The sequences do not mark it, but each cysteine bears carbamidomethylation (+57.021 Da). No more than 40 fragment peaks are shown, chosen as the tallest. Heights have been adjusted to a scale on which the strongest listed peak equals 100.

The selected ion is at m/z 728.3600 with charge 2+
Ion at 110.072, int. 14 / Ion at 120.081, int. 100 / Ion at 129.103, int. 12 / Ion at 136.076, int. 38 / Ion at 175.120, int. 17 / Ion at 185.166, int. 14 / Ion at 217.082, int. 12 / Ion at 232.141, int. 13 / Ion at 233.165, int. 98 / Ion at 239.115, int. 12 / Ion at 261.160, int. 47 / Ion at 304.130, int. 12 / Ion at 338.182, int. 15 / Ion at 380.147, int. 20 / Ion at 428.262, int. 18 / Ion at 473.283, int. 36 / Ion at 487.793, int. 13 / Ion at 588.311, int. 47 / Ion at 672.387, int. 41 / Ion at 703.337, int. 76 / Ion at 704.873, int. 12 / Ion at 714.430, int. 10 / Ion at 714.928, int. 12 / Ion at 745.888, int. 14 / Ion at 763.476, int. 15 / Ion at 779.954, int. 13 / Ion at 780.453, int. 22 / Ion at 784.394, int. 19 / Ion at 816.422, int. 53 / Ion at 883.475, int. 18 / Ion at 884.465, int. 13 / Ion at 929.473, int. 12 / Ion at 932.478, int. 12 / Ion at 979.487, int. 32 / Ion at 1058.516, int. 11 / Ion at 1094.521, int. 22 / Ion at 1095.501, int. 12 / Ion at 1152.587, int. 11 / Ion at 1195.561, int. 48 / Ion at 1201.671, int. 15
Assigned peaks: 175.120 [y1]; 232.141 [y2]; 473.283 [y4]; 588.311 [y5]; 703.337 [y6]; 816.422 [y7]; 979.487 [y8]; 1094.521 [y9]; 1195.561 [y10]; 261.160 [b2]; 233.165 [a2]; 217.082 [int TD]; 380.147 [int TDY]; 120.081 [F immonium]; 136.076 [Y immonium]
Putative IDs:
1) FLTDYLN[+0.9840]DLQGR: 0.99
Modifications: deamidation on N7
Theoretical neutral mass: 1454.7042 Da
Error: +0.9 ppm
Intensity explained: 64%
Bonds covered: 9 of 11

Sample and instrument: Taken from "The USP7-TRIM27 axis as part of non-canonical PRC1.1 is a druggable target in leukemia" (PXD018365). The sample derives from Homo sapiens. GFP-Trap pull-downs from K562 nuclear extracts; short NuPAGE run, single-slice in-gel trypsin digestion; nano-LC C18 (50 cm) 90 min gradient on Q Exactive Plus, data-dependent top-10 HCD; MaxQuant LFQ/iBAQ. Sample details: strain: K562; genotype: expressing GFP-RING1B; treatment: vehicle (DMSO); extract: GFP-Trap pull-down. Proteolysis: trypsin. Acquired with HCD fragmentation.